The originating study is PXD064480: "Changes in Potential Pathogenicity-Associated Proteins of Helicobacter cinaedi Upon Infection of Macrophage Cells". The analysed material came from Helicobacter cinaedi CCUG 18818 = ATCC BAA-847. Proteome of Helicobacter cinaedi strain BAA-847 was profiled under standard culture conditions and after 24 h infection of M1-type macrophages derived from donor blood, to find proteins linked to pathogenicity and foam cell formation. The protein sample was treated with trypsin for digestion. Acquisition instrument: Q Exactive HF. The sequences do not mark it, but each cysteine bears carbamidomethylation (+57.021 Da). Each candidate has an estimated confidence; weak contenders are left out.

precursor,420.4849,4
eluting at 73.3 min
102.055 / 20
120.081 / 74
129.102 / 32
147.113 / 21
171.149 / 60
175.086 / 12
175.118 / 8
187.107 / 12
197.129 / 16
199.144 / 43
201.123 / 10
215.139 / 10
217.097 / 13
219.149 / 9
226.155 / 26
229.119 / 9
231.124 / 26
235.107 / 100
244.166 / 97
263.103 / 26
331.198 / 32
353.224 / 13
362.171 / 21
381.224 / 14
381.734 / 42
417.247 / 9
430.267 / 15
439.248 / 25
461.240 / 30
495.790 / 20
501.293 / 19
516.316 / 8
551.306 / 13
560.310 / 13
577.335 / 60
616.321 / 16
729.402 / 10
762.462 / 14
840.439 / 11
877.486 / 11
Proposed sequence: VVFDVELN(deam)GPVKHPK (near certain, 99%)
Mods: deamidation on N8
Chemical formula: C78H123N19O22
Calculated monoisotopic mass: 1677.9090 Da
Precursor mass error: +0.9 ppm
Share of listed intensity explained: 73%
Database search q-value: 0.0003
Protein's organism: Helicobacter cinaedi
Order not shown by the fragments: F3-D4, P10-K12
Fragment ions: 235.107 int FD-CO, 244.166 y(2), 120.081 imm F, 171.149 a(2), 199.144 b(2), 381.734 y(7)^2, 129.102 y(1)-H2O, 461.240 b(4), 263.103 int FD, 226.155 y(2)-H2O, 439.248 y(8)^2, 362.171 int VFD, 147.113 y(1), 495.790 y(9)^2, 102.055 imm E, 197.129 int PV, 381.224 y(3), 762.462 y(7), 551.306 y(10)-H2O^2, 560.310 b(5), 353.224 y(6)^2, 877.486 y(8), 201.123 int VE-CO, 229.119 int VE